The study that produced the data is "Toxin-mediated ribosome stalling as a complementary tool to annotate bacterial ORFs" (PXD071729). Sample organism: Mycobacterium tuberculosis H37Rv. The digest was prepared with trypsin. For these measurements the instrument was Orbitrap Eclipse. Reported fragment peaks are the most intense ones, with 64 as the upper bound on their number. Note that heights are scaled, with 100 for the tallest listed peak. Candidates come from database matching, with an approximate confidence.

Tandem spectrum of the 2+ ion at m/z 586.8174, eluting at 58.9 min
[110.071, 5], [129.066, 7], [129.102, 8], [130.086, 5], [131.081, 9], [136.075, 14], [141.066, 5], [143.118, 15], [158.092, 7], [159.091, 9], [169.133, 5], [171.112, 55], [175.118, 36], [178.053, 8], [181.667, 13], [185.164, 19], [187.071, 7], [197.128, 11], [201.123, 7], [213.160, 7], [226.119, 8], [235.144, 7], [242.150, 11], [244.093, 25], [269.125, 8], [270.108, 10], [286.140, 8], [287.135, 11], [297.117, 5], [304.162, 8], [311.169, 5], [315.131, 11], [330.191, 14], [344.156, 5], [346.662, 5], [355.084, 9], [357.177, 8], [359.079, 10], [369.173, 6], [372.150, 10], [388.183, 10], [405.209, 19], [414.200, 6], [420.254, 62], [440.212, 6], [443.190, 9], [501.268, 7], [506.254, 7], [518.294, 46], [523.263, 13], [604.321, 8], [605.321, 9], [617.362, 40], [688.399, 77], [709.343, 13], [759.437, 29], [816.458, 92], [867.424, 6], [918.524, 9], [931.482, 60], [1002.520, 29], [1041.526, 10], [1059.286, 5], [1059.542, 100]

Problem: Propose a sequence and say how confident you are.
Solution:
1) IGADGAAVLTER [99%]

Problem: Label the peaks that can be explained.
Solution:
1059.542: y11
816.458: y8
688.399: y6
931.482: y9
171.112: b2
518.294: y4
617.362: y5
175.118: y1
1002.520: y10
759.437: y7
244.093: GAD internal
185.164: VL-CO internal
405.209: y3
143.118: a2
315.131: ADGA internal
287.135: y2-NH3
242.150: b3
388.183: y3-NH3
1041.526: y11-H2O
357.177: b4
304.162: y2
129.066: GA internal
501.268: y4-NH3
213.160: VL internal
158.092: y1-NH3
187.071: AD internal
414.200: b5

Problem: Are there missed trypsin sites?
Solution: The peptide contains none.

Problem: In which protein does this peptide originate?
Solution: Epoxide hydrolase EphG (ephG, O33283), residues 80 to 91.

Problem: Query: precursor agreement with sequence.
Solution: Calculated m/z: 586.8171; error: +0.5 ppm.

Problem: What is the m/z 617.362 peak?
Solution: The peak at m/z 617.362 is assigned to y5, which represents the last 5 residues (VLTER), charge 1+.